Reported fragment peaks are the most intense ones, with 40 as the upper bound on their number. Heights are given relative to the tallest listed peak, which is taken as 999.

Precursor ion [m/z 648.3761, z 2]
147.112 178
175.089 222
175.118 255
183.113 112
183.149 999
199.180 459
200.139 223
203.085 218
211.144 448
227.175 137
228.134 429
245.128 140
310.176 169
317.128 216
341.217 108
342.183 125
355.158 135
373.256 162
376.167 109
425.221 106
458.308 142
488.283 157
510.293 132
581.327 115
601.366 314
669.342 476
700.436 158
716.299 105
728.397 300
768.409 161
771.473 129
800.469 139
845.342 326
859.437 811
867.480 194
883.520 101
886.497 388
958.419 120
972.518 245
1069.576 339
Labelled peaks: 147.112 y1; 310.176 y2; 510.293 y4; 581.327 y5; 728.397 y6; 859.437 y7; 972.518 y8; 1069.576 y9; 227.175 b2; 199.180 a2; 342.183 int. PIM
Best hit: ILPIMFASLYK - firm, 99%
Mods: none; Formula: C64H102N12O14S; Calculated mass: 1294.7359 Da; Precursor error: +1.3 ppm; Explained intensity: 31%; Bond coverage: 8 of 10; Species: Homo sapiens; Observed mass: 1294.738 Da

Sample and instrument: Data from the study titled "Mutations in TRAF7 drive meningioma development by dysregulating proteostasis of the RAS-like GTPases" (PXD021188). Taxon: Homo sapiens. Sample details: material: primary meningeal cells; extract: tryptic digest, total proteome. Digestion protease: trypsin. Spectra from Q Exactive HF.